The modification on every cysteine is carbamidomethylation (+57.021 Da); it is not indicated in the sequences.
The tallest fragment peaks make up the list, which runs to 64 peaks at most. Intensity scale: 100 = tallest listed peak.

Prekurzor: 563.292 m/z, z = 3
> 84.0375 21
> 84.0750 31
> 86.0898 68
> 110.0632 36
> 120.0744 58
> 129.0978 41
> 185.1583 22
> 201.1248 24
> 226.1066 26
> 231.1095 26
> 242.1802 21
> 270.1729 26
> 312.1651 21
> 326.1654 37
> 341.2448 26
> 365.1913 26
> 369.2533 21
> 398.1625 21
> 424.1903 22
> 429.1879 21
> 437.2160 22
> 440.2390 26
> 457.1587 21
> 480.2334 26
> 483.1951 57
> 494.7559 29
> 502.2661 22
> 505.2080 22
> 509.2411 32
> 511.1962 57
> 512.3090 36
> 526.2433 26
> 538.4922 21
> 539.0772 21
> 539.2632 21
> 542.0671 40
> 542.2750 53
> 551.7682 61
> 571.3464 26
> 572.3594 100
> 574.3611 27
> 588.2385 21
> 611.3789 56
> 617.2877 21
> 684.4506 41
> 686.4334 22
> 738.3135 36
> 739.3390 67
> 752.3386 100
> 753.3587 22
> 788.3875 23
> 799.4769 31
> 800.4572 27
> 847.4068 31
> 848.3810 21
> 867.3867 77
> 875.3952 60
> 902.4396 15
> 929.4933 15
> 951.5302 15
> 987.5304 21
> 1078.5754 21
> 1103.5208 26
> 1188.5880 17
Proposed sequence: VIGVLEPLDPEDYTK - 0.90
PTMs: none | Explained intensity: 14% | Bond coverage: 5 of 14 | Source protein: Elongation factor G, mitochondrial (GFM1, Q96RP9) | Protein positions: 552-566 | Neutral mass: 1686.854 Da | Residues whose order the peaks leave open: V1-V4, L5-E6, P7-L8, P10-E11, D12-K15
Fragment annotation: 752.3386 y6 | 867.3867 y7 | 611.3789 b6 | 526.2433 y4 | 369.2533 b4 | 539.2632 y9^2

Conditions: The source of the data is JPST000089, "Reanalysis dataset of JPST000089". Source organism: Homo sapiens. The sample: strain: TIG-120; material: dermal fibroblast cells. Protein digestion was performed with trypsin. Instrument: TripleTOF 5600.